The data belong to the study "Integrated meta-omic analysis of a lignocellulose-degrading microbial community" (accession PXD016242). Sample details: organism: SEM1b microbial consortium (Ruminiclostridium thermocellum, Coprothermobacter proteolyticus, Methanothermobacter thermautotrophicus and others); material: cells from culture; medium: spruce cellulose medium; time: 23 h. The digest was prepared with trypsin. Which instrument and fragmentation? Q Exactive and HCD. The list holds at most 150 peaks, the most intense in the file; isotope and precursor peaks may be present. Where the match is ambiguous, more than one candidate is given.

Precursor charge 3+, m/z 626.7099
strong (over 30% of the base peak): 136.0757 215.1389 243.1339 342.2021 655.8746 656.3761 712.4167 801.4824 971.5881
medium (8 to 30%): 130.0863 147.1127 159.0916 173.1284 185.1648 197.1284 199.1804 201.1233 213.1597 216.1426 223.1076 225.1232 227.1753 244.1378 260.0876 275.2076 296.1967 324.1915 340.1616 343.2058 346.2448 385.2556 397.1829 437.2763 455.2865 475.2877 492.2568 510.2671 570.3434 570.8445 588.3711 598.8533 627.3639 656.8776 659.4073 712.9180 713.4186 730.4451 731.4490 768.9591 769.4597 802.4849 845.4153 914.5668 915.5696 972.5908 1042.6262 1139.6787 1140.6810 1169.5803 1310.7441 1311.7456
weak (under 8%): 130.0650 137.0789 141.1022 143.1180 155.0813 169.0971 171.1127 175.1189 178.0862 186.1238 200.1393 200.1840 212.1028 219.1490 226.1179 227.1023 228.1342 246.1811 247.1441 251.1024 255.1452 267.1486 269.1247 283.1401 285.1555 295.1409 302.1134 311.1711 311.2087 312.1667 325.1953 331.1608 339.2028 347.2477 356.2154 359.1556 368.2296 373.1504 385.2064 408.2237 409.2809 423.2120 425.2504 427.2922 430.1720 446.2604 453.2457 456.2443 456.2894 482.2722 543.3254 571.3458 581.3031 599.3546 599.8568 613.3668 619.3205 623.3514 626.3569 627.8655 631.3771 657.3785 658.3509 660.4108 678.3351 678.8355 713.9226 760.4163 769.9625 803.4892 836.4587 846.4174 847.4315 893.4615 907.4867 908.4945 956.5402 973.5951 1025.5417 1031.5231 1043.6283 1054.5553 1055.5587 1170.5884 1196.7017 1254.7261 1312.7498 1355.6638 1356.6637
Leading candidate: ELVIIGGGPAGLAAAIEAKK (confidence 99%)
Monoisotopic mass: 1877.0986 Da
Error: +4.9 ppm
Protein: FAD-dependent pyridine nucleotide-disulfide oxidoreductase (TEPIRE1_0626, F4LVR4)
Location: 5-24
Observed mass: 1877.108 Da
Residues the ladder does not order: E1-L2
Peak annotations:
130.0863: y1-17
141.1022: PA-28 internal
143.1180: IG-28 internal
147.1127: y1
155.0813: GP internal
169.0971: PA internal
171.1127: IG internal
185.1648: LV-28 internal
199.1804: II-28 internal
200.1393: AK internal
200.1840: II-28 internal isotope
212.1028: GGP internal
213.1597: LV internal
215.1389: a2
216.1426: a2 isotope
225.1232: b2-18
226.1179: GPA internal
227.1753: II internal
228.1342: IGG internal
243.1339: b2
244.1378: b2 isotope
269.1247: GGGP internal
275.2076: y2
283.1401: GGPA internal
285.1555: IGGG internal
324.1915: b3-18
325.1953: b3-18 isotope
339.2028: PAGL internal
342.2021: b3
343.2058: b3 isotope
346.2448: y3
347.2477: y3 isotope
385.2064: AAIE internal
427.2922: a4
437.2763: b4-18
455.2865: b4
456.2894: b4 isotope
475.2877: y4
570.3434: y12^2
570.8445: y12^2 isotope
571.3458: y12^2 2nd isotope
588.3711: y5
598.8533: y13^2
599.3546: y13^2 isotope
599.8568: y13^2 2nd isotope
655.8746: y15^2
656.3761: y15^2 isotope
656.8776: y15^2 2nd isotope
657.3785: y15^2 3rd isotope
659.4073: y6
660.4108: y6 isotope
712.4167: y16^2
712.9180: y16^2 isotope
713.4186: y16^2 2nd isotope
713.9226: y16^2 3rd isotope
730.4451: y7
731.4490: y7 isotope
768.9591: y17^2
769.4597: y17^2 isotope
769.9625: y17^2 2nd isotope
801.4824: y8
802.4849: y8 isotope
803.4892: y8 2nd isotope
914.5668: y9
915.5696: y9 isotope
971.5881: y10
972.5908: y10 isotope
973.5951: y10 2nd isotope
1042.6262: y11
1043.6283: y11 isotope
1139.6787: y12
1140.6810: y12 isotope
1196.7017: y13
1310.7441: y15
1311.7456: y15 isotope
1312.7498: y15 2nd isotope